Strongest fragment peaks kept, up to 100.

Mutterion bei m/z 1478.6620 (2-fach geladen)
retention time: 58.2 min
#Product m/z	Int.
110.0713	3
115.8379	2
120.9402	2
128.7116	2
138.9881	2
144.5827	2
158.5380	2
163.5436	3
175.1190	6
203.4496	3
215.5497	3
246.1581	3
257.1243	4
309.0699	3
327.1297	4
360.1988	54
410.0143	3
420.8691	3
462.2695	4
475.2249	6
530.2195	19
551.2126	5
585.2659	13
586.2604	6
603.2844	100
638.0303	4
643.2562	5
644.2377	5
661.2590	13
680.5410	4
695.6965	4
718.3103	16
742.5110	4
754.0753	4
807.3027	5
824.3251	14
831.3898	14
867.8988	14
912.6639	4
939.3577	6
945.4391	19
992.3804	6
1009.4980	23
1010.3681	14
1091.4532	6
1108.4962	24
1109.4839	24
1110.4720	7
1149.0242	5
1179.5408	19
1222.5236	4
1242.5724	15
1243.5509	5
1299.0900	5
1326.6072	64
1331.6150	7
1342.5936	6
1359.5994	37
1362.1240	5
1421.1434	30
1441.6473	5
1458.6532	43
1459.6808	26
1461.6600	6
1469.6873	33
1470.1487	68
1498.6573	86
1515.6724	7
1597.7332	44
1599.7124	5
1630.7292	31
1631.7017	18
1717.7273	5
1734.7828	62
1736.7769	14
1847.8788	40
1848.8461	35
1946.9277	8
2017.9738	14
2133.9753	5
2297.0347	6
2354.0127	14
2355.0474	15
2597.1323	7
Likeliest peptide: DTQQGMYDAVLHVGDFAYNLDQDNAR
Match probability: 99%
Could also be: none
Molecular formula: C126H186N36O45S
Monoisotopic mass: 2955.3093 Da
Cleavages seen: 23 of 25
Protein: Acid phosphatase type 7 (ACP7, Q6ZNF0)
Position in protein: 156-181
Protein's organism: Homo sapiens
Measured neutral mass: 2955.309 Da
Annotated peaks: {"y1": 175.1190, "y2": 246.1581, "y3": 360.1988, "y4": 475.2249, "y5": 603.2844, "y6": 718.3103, "y7": 831.3898, "y8": 945.4391, "y9": 1108.4962, "y10": 1179.5408, "y11": 1326.6072, "y12": 1441.6473, "y13": 1498.6573, "y14": 1597.7332, "y15": 1734.7828, "y15^2+": 867.8988, "y16": 1847.8788, "y17": 1946.9277, "y18": 2017.9738, "y18^2+": 1009.4980, "y22^2+": 1242.5724, "y25^2+": 1421.1434, "b5": 530.2195, "b6": 661.2590, "b7": 824.3251, "b8": 939.3577, "b11": 1222.5236, "b12": 1359.5994, "b13": 1458.6532, "b14": 1515.6724, "b15": 1630.7292, "b17": 1848.8461, "b21": 2354.0127, "b23": 2597.1323, "b23^2+": 1299.0900, "y5-18": 585.2659, "y5-17": 586.2604, "y15-17": 1717.7273, "y24-17^2+": 1362.1240, "b3-18": 327.1297, "b6-18": 643.2562, "b6-17": 644.2377, "b7-17": 807.3027, "b9-18": 992.3804, "b10-18": 1091.4532, "b12-17": 1342.5936, "p-17^2+": 1470.1487, "int. QQ": 257.1243, "H immonium": 110.0713}

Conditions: The sample originates from Homo sapiens. Cleavage enzyme: trypsin. Fragmentation | HCD.